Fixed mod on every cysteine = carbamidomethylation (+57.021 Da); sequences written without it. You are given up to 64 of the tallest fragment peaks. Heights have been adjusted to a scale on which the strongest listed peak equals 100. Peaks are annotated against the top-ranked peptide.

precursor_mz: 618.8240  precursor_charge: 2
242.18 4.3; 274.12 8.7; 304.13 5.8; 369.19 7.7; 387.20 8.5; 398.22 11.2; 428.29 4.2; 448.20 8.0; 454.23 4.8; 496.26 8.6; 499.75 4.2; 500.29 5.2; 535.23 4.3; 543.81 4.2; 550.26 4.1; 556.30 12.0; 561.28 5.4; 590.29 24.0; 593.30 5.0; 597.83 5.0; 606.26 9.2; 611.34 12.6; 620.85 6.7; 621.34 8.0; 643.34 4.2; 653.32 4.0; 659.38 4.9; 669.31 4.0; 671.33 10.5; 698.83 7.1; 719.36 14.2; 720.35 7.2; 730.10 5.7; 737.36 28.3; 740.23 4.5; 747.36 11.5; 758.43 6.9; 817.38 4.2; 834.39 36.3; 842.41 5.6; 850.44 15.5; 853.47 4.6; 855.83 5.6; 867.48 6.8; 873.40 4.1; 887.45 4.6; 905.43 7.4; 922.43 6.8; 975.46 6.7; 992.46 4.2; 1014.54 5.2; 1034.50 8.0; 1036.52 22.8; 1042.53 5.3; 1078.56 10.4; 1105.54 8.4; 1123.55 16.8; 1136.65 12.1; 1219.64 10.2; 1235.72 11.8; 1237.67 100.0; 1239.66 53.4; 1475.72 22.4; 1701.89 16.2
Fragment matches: y5 (590.29), y6 (737.36), y7 (850.44), y8 (1036.52), y9 (1123.55), b3 (387.20), b4 (500.29), b9 (1105.54), int. LFH (398.22), int. FHY (448.20), int. FHYS (535.23), int. LFHY (561.28)
What it could be:
1. ISWLFHYSAL (0.99)
PTMs: none; Molecular formula: C62H85N13O14; Calculated mass: 1235.6339 Da; Mass error: -0.4 ppm; Matched intensity: 22%; Bonds covered: 6 of 9; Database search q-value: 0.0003; Protein match: L-threonine 3-dehydrogenase, mitochondrial (Tdh, Q8K3F7); Cleavage: one end was not made by the enzyme; Order not fixed by the main ion series: H6-A9

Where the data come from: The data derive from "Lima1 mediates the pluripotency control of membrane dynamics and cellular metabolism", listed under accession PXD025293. Species sampled: Mus musculus. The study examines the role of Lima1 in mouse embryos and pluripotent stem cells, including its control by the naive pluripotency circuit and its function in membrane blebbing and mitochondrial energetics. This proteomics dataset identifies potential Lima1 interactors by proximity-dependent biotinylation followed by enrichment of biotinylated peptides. Sample conditions: treatment: proximity-dependent biotinylation of Lima1 interactors; extract: anti-biotin antibody enrichment of biotinylated peptides. The enzyme used for digestion was trypsin. Instrument of acquisition: timsTOF Pro. Processing: isotope clusters collapsed and converted to charge 1; other peaks left as measured.